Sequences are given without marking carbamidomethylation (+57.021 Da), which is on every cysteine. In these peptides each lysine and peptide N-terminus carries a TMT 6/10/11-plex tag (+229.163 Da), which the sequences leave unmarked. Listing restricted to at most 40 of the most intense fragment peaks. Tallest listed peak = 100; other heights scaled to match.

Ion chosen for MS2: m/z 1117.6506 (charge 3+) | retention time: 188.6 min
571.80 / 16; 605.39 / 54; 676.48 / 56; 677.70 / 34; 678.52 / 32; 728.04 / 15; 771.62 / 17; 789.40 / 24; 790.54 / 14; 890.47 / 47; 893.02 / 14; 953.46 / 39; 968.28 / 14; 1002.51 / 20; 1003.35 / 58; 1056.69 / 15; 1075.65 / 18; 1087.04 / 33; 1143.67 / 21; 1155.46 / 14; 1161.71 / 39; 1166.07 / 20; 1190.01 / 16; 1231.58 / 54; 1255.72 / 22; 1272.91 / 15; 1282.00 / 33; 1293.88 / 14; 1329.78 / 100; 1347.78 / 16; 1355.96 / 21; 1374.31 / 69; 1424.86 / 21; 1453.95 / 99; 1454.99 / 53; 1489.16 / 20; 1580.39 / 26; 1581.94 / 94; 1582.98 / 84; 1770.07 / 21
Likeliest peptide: GGISNILEELVVQPLLVSVSALTLATETVR
Conf.: 90%
Formula: C147[13C]4H261N36[15N]O47 | Monoisotopic mass: 3349.9275 Da | Precursor mass error: +0.7 ppm | Matched intensity: 77% | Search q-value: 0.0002 | Species: Homo sapiens | Stretches of unproven order: G1-E9, P14-L16, S18-V19, S20-L22, T26-E27, T28-R30
Marked peaks: 1329.78 y13-H2O or b24-H2O²⁺, 1453.95 b12, 1581.94 b13, 1582.98 b13 iso1, 1374.31 b25²⁺, 676.48 y6, 1231.58 b22²⁺, 605.39 y5, 1454.99 b12 iso1, 890.47 y8, 953.46 b16²⁺, 1161.71 y11, 1282.00 b23²⁺, 1580.39 b29-H2O²⁺ or b29-NH3²⁺, 789.40 y7, 1255.72 b10, 1143.67 y11-H2O, 1770.07 y17, 1002.51 b17²⁺, 1489.16 b27²⁺, 771.62 b6 or y15-H2O²⁺, 1347.78 y13, 571.80 b9²⁺, 1056.69 y10-H2O, 1272.91 b23-H2O²⁺, 790.54 y7 iso1

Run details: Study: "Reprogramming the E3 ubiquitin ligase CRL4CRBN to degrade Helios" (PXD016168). The sample comes from Homo sapiens. Sample conditions: run type: fraction series; strain: Jurkat; material: cells; health: T-cell acute lymphoblastic leukemia cell line; time: 4 hours; tmt channels: vehicle (DMSO) x3, ALV1 1 µM, ALV2 1 µM; fraction: 18. Protease: trypsin. The peptide ions were fragmented by CID; the mass spectrometer was Orbitrap Fusion Lumos. The fragment scans are low resolution (about ±0.5 m/z).